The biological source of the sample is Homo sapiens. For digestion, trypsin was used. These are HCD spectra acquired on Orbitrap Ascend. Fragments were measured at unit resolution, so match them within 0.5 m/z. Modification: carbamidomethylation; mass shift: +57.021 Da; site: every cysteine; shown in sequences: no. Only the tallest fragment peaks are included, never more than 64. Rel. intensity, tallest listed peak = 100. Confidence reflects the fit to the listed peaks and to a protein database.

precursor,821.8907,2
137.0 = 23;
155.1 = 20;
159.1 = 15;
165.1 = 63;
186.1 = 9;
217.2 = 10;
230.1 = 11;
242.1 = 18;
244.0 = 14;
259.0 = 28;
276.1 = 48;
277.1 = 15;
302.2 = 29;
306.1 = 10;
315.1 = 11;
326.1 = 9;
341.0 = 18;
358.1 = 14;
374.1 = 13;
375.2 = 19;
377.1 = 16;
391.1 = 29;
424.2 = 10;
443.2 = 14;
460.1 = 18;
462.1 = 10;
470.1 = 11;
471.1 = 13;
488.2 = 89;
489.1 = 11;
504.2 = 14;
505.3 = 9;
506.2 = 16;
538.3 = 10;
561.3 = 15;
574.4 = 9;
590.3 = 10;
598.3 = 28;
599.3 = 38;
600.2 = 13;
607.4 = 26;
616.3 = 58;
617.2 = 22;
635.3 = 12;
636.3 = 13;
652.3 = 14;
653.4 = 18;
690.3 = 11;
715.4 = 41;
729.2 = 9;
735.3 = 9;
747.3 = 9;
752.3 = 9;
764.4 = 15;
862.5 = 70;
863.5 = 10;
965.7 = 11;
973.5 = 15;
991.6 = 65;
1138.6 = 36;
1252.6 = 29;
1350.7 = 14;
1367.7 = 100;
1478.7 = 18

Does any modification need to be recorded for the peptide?
Yes, the peptide has a heavy SILAC label on K12.

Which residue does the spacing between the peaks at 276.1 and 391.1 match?
The spacing comes out at 115.0. That corresponds to aspartate (D), residue mass 115.0.

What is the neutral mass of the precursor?
Multiplying (m/z − 1.00728) by 2 gives a neutral mass of 1641.767 Da.

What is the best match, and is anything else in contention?
FQDNFEFVQWFK(+8), probability 0.99

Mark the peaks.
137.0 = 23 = ?;
155.1 = 20 = y1;
159.1 = 15 = imm(W);
165.1 = 63 = ?;
186.1 = 9 = ?;
217.2 = 10 = ?;
230.1 = 11 = ?;
242.1 = 18 = ?;
244.0 = 14 = ?;
259.0 = 28 = b2-NH3;
276.1 = 48 = b2;
277.1 = 15 = ?;
302.2 = 29 = y2;
306.1 = 10 = ?;
315.1 = 11 = ?;
326.1 = 9 = ?;
341.0 = 18 = ?;
358.1 = 14 = ?;
374.1 = 13 = b3-NH3;
375.2 = 19 = ?;
377.1 = 16 = ?;
391.1 = 29 = b3;
424.2 = 10 = ?;
443.2 = 14 = ?;
460.1 = 18 = ?;
462.1 = 10 = ?;
470.1 = 11 = ?;
471.1 = 13 = ?;
488.2 = 89 = y3;
489.1 = 11 = y3 M+1;
504.2 = 14 = ?;
505.3 = 9 = ?;
506.2 = 16 = ?;
538.3 = 10 = ?;
561.3 = 15 = ?;
574.4 = 9 = ?;
590.3 = 10 = ?;
598.3 = 28 = y4-H2O;
599.3 = 38 = y4-NH3;
600.2 = 13 = y4-NH3 M+1;
607.4 = 26 = ?;
616.3 = 58 = y4;
617.2 = 22 = y4 M+1;
635.3 = 12 = b5-NH3;
636.3 = 13 = ?;
652.3 = 14 = b5;
653.4 = 18 = ?;
690.3 = 11 = ?;
715.4 = 41 = y5;
729.2 = 9 = ?;
735.3 = 9 = ?;
747.3 = 9 = ?;
752.3 = 9 = ?;
764.4 = 15 = b6-NH3;
862.5 = 70 = y6;
863.5 = 10 = y6 M+1;
965.7 = 11 = ?;
973.5 = 15 = y7-H2O;
991.6 = 65 = y7;
1138.6 = 36 = y8;
1252.6 = 29 = y9;
1350.7 = 14 = y10-NH3;
1367.7 = 100 = y10;
1478.7 = 18 = y11-NH3

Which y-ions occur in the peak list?
y1, y2, y3, y4, y5, y6, y7, y8, y9 and y10.

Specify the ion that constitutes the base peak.
m/z 1367.7: y10, the last 10 residues (DNFEFVQWFK), charge 1+.